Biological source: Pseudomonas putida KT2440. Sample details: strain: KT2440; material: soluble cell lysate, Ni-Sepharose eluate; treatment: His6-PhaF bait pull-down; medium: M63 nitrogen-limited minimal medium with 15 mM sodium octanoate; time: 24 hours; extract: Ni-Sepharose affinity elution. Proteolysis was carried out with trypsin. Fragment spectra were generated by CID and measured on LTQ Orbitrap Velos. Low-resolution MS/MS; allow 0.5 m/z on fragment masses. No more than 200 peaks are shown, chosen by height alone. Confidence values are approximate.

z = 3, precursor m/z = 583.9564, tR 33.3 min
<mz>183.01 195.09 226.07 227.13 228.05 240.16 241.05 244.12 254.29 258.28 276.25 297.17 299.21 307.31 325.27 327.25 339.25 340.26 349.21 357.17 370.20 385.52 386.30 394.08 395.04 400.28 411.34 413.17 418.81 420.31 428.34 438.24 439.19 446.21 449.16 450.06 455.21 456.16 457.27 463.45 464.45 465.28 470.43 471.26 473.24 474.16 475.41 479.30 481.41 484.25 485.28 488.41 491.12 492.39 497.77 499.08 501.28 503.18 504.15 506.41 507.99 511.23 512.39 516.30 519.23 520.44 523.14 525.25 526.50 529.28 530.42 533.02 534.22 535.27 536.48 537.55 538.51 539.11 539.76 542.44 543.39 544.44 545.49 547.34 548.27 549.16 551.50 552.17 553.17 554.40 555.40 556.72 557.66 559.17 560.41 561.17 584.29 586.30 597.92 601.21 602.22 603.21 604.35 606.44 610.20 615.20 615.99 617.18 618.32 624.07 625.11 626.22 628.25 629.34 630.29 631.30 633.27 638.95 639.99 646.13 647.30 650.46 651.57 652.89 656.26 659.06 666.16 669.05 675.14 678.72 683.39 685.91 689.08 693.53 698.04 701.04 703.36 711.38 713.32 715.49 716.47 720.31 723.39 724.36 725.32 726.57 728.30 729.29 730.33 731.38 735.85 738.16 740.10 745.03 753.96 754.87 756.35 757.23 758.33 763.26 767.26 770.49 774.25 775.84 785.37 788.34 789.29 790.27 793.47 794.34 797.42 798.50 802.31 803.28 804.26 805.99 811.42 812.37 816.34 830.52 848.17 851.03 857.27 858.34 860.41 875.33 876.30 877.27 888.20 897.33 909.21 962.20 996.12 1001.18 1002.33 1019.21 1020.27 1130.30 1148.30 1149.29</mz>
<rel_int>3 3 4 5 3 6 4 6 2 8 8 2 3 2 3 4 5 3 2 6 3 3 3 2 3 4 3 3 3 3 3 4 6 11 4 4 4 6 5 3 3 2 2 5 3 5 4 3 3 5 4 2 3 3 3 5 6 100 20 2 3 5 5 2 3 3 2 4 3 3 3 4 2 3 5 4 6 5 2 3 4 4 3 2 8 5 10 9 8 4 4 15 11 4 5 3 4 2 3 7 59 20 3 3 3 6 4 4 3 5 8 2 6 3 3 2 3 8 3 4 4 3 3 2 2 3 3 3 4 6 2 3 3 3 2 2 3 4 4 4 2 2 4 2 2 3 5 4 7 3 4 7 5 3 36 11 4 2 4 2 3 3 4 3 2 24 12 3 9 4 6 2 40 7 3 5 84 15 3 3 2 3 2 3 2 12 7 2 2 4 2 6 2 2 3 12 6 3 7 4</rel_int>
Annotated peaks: y4 at 446.21 | y5 at 503.18 | y14++ at 753.96 | y15++ at 811.42 | b4 at 474.16 | b15++ at 802.31 | b15-H2O++ at 793.47 | y6 or b5 at 602.22 | y7 or b7 at 788.34 | y8 or b8 at 875.33 | y5 isotope at 504.15
Peptide candidates:
1) KN[Deamidated]TEKEGSSWVGGIEK | 0.99
Modifications: deamidation on N2
Molecular formula: C75H120N20O28
Calculated monoisotopic mass: 1748.8581 Da
Bonds covered: 6 of 15
Protein match: Polyhydroxyalkanoate granule-associated protein GA2 (PP_5007, Q88D21)
Organism: Pseudomonas putida
Neutral mass: 1748.847 Da
Stretches of unproven order: T3-E4, K5-V11, G13-E15